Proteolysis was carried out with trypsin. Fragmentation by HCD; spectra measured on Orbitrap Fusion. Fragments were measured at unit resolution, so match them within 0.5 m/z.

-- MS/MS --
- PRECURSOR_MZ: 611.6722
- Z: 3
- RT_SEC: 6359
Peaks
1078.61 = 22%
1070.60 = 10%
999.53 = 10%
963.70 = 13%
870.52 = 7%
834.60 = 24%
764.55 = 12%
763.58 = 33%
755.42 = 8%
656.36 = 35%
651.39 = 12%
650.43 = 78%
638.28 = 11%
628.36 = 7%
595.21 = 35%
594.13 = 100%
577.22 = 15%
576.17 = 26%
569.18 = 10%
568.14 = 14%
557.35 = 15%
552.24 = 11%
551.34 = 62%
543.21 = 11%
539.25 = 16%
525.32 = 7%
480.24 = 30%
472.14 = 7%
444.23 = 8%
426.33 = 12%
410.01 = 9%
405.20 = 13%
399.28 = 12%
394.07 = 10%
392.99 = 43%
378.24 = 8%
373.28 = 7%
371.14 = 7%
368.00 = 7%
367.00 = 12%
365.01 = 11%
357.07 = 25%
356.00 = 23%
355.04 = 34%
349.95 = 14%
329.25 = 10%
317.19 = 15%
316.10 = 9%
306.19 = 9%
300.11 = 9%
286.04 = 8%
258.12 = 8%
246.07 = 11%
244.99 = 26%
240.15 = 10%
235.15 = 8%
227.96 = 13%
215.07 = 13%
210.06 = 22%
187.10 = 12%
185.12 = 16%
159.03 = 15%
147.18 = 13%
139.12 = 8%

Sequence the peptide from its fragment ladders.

The precursor has m/z 611.6722 and charge 3+, which gives a neutral mass of 1831.995 Da.

Stepping through the y ions from the C-terminus, beginning from water plus a proton (19.018):
y1 147.18: +128.16 = K/Q
y3 317.19: +170.01 = a gap that could be A + V, or G + L/I
y4 480.24: +163.05 = Y
y5 551.34: +71.10 = A
y6 650.43: +99.09 = V
y7 763.58: +113.15 = L/I
y8 834.60: +71.02 = A
y9 963.70: +129.10 = E
y10 1078.61: +114.91 = D
What is left from the last y ion to MH+: 754.39 = an unread stretch

The b ions, taken from the N-terminus, build up from a proton (1.007):
b? 187.10: +186.09 = a gap that could be W, or A + D, or E + G, or S + V
b? 258.12: +71.02 = A
b? 472.14: +214.02 = a gap that could be D + V, or L/I + T
b? 543.21: +71.07 = A
b? 656.36: +113.15 = L/I
b? 755.42: +99.06 = V
b? 870.52: +115.10 = D
b? 999.53: +129.01 = E
b? 1070.60: +71.07 = A

Partial sequence: (186.09 Da)A(214.02 Da)ALVDEALVAY(170.01 Da)(K/Q). Leu and Ile weigh the same, so both are written L.

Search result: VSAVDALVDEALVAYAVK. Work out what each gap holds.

VS accounts for the 186.09 gap (calc. 186.100).
VD accounts for the 214.02 gap (calc. 214.095).
AV accounts for the 170.01 gap (calc. 170.106).
The whole peptide comes to 1831.993 Da, against 1831.995 measured.

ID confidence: 99%
Assigned peaks:
* 147.18 = y1
* 317.19 = y3
* 480.24 = y4
* 551.34 = y5
* 650.43 = y6
* 763.58 = y7
* 834.60 = y8
* 963.70 = y9
* 1078.61 = y10
* 187.10 = b2
* 258.12 = b3
* 472.14 = b5
* 543.21 = b6
* 656.36 = b7
* 755.42 = b8
* 378.24 = b8^2
* 870.52 = b9
* 999.53 = b10
* 1070.60 = b11
* 240.15 = b3-H2O
* 525.32 = b6-H2O
* 638.28 = b7-H2O
* 329.25 = a4
* 444.23 = a5
* 628.36 = a7
* 552.24 = y5 M+1
* 651.39 = y6 M+1
* 764.55 = y7 M+1